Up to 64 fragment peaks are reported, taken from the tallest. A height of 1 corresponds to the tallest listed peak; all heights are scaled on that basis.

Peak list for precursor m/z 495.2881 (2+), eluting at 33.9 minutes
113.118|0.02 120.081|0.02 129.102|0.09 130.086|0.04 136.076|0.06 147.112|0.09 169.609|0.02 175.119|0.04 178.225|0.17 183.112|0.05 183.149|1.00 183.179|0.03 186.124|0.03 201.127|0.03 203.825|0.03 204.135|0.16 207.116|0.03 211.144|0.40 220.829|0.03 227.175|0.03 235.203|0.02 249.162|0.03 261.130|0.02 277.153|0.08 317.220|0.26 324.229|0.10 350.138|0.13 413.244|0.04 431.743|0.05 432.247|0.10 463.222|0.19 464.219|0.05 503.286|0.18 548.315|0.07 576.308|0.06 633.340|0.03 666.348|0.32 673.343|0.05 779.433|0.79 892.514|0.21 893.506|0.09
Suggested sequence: PILYADLGK, firm, 99%
Formula: C47H76N10O13; Bonds covered: 8 of 8; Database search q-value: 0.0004; Measured neutral mass: 988.562 Da; Residues the ladder does not order: none
Peak assignments:
mz,ion
147.112,y1
204.135,y2
317.220,y3
432.247,y4
503.286,y5
666.348,y6
779.433,y7
892.514,y8
211.144,b2
324.229,b3
129.102,y1-18
130.086,y1-17
186.124,y2-18
183.149,a2
227.175,IL internal
249.162,LY-28 internal
277.153,LY internal
350.138,YAD internal
463.222,LYAD internal
136.076,immonium Y

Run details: The sample originates from Pyropia haitanensis. Experimental condition: material: thalli; treatment: desiccation to 5% relative water content. Peptides were generated by digestion with trypsin. Setup: Orbitrap Fusion Lumos, HCD.